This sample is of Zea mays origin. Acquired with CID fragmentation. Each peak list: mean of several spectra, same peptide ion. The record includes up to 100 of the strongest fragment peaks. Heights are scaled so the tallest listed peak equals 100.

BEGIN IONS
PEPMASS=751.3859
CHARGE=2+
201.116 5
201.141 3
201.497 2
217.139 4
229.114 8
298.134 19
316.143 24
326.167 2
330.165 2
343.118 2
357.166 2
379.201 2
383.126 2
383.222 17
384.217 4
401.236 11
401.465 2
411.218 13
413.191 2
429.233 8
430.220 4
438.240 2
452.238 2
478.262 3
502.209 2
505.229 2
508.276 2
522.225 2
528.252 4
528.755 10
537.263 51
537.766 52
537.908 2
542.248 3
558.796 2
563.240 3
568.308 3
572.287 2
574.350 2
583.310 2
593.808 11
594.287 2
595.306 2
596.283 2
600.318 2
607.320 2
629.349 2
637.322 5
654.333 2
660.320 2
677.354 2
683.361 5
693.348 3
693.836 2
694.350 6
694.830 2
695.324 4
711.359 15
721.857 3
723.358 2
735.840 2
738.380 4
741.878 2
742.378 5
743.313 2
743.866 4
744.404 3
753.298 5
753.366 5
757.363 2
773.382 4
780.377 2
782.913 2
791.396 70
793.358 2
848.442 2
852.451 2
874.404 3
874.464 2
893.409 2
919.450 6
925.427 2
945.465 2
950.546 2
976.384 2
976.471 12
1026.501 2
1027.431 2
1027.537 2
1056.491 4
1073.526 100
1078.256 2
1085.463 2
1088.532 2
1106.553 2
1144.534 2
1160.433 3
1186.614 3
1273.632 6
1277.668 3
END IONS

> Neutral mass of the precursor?
Neutral mass = 2 × (m/z − 1.00728) = 1500.757 Da.

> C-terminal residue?
Arginine, i.e. R.

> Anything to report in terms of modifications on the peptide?
No, none to report.

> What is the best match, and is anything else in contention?
VESLPGQPSEVGFR (prob. 99%)

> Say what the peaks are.
y3 +GFR at 379.20, y4 +V at 478.26, y5 +E at 607.32, y6 +S at 694.35, y7 +P at 791.40, y8 +Q at 919.45, y9 +G at 976.47, y10 +P at 1073.53, y10(2+) at 537.26, y11 +L at 1186.61, y11(2+) at 593.81, y12 +S at 1273.63, y12(2+) at 637.32, b2 +VE at 229.11, b3 +S at 316.14, b4 +L at 429.23, b6 +PG at 583.31, b7 +Q at 711.36, y7-H2O at 773.38, y10-NH3 at 1056.49, y10-H2O(2+) at 528.25, y10-NH3(2+) at 528.76, b3-H2O at 298.13, b4-H2O at 411.22, b5-H2O at 508.28, b7-H2O at 693.35, b11-NH3 at 1106.55, a2 at 201.12, a4 at 401.24, a7 at 683.36, p-H2O(2+) at 742.38, internal-ESL at 330.17, internal-PSEV at 413.19, y10(2+) iso1 at 537.77